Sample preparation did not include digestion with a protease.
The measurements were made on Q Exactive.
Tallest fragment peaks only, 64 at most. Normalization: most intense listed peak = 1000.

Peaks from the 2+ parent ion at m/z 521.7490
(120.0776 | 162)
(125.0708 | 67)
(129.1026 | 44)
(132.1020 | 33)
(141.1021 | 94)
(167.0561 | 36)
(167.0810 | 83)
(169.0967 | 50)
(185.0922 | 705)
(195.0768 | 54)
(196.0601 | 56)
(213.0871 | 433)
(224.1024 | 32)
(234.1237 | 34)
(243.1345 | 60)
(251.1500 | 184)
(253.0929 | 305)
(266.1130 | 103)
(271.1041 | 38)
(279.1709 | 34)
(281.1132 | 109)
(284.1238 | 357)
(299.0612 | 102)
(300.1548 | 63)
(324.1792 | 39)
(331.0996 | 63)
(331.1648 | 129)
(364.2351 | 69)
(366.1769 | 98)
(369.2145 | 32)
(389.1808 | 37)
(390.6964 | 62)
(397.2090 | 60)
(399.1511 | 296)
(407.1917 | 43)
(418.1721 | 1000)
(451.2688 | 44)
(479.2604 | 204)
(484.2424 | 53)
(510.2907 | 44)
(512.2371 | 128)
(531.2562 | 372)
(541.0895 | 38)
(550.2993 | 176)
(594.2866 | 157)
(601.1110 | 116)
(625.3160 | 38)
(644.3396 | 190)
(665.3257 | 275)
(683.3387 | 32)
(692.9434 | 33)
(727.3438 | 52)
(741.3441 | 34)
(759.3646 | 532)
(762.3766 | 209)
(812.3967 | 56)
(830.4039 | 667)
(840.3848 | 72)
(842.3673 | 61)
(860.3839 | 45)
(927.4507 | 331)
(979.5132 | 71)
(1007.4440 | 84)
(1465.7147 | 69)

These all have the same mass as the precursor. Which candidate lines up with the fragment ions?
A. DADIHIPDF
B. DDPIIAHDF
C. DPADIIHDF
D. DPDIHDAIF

C, namely DPADIIHDF.

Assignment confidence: 0.99
Assignments: 281.1132: y_2 | 418.1721: y_3 | 531.2562: y_4 | 644.3396: y_5 | 759.3646: y_6 | 830.4039: y_7 | 927.4507: y_8 | 213.0871: b_2 | 284.1238: b_3 | 399.1511: b_4 | 512.2371: b_5 | 625.3160: b_6 | 762.3766: b_7 | 812.3967: y_7-H2O | 195.0768: b_2-H2O | 266.1130: b_3-H2O | 185.0922: a_2 | 484.2424: a_5 | 141.1021: internal PA-CO | 169.0967: internal PA | 251.1500: internal IH | 253.0929: internal HD | 300.1548: internal ADI | 364.2351: internal IIH | 366.1769: internal IHD | 397.2090: internal PADI | 479.2604: internal DIIH | 510.2907: internal PADII